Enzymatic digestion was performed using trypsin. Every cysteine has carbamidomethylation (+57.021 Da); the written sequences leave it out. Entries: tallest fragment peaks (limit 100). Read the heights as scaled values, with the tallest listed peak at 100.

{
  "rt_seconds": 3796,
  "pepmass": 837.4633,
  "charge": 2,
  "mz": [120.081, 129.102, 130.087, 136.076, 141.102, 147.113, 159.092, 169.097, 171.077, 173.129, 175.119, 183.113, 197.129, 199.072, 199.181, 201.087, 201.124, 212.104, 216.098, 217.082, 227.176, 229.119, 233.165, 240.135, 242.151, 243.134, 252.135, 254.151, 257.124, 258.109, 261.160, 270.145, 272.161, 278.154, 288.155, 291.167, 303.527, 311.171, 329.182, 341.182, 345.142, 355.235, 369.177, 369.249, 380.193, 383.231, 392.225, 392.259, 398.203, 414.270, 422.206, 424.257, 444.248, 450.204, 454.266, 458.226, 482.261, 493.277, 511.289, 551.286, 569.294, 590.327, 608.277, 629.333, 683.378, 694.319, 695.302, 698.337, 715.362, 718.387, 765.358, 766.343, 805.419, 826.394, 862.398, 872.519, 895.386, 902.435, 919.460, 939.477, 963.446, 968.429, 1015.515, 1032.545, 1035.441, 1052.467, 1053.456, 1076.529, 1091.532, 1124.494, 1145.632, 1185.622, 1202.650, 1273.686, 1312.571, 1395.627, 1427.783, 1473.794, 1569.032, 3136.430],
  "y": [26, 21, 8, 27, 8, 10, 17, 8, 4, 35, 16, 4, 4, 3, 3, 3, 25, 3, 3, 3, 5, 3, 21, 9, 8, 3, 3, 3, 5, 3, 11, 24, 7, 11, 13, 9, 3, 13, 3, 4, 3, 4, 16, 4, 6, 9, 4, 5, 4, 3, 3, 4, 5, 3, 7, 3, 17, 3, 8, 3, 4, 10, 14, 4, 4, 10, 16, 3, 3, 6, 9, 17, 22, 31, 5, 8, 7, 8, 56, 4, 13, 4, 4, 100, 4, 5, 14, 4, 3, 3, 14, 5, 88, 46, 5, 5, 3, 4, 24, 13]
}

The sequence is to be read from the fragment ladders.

The neutral mass is 1672.912 Da for the 2+ precursor at m/z 837.4633.

y-ion ladder, read starting at the C-terminus, from H2O plus a proton (19.018):
y1 175.119: +156.101 = R
y ion 590.327: +415.208 = an open gap
y ion 718.387: +128.060 = Q
y ion 805.419: +87.032 = S
y ion 919.460: +114.041 = N
y ion 1032.545: +113.085 = L/I
y ion 1145.632: +113.087 = L/I
y ion 1202.650: +57.018 = G
y ion 1273.686: +71.036 = A
y ion 1473.794: +200.108 = possibly L/I + S, or T + V (order not shown)
From the last y ion up to MH+: 200.13 = possibly L/I + S, or T + V (order not shown)

The b ions, taken from the N-terminus, build up from a proton (1.007):
b2 201.124: +200.117 = possibly L/I + S, or T + V (order not shown)
b3 288.155: +87.031 = S

From b 288.155, y 1273.686 and the neutral mass: 113.09 = L/I

Combined: (200.117 Da)SLAGLLNSQ(415.208 Da)R. These steps give only the mass of each gap. I and L are not distinguished.

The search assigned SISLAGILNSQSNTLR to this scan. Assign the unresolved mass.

200.117 Da is SI, whose residues add up to 200.116.
415.208 Da is SNTL, whose residues add up to 415.207.
Whole peptide: calculated 1672.911 Da, measured 1672.912.

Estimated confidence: very high
Annotation:
y1 175.12
y5 590.33
y6 718.39
y7 805.42
y8 919.46
y9 1032.55
y10 1145.63
y11 1202.65
y12 1273.69
y14 1473.79
b2 201.12
b3 288.16
y8-NH3 902.44
y9-NH3 1015.52
y11-NH3 1185.62
b2-H2O 183.11
b3-H2O 270.15
b4-H2O 383.23
b5-H2O 454.27
b6-H2O 511.29
a2 173.13
internal-IL-CO 199.18
internal-SQ 216.10
internal-IL 227.18
internal-LAG 242.15
internal-SLA-H2O 254.15
internal-SLA 272.16
internal-NTL-H2O 311.17
internal-NTL 329.18
internal-LAGI 355.24